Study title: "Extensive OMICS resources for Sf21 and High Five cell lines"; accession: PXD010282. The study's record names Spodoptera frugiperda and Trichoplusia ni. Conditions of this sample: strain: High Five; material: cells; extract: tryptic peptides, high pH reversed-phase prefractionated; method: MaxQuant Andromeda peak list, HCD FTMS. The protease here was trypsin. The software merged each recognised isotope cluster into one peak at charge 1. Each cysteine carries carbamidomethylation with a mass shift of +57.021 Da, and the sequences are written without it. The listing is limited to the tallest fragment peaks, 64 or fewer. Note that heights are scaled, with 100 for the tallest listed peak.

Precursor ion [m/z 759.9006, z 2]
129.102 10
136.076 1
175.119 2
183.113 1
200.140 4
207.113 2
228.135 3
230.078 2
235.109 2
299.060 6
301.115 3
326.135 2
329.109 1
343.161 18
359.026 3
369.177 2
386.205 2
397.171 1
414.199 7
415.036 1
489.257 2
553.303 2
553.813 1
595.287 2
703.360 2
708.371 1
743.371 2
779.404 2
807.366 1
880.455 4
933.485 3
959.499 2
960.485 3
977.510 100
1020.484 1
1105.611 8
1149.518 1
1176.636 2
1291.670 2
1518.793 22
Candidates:
#1 LNDAKPTAITSTMR (99%)
Modifications: none
Formula: C63H111N19O22S
Bond coverage: 10 of 13
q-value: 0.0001
Precursor neutral mass: 1517.787 Da
Residues the ladder does not order: T10-M13
Peak labels: 977.510 is y9 | 1518.793 is p | 343.161 is b3 | 1105.611 is y10 | 414.199 is b4 | 200.140 is a2 | 880.455 is y8 | 301.115 is internal-NDA | 228.135 is b2 | 960.485 is y9-NH3 | 779.404 is y7 | 230.078 is internal-ND | 1176.636 is y11 | 489.257 is y9++ | 553.303 is y10++ | 386.205 is a4 | 595.287 is y5 | 175.119 is y1 | 959.499 is y9-H2O | 703.360 is y13++ | 1291.670 is y12 | 326.135 is b3-NH3 | 708.371 is y6 | 397.171 is b4-NH3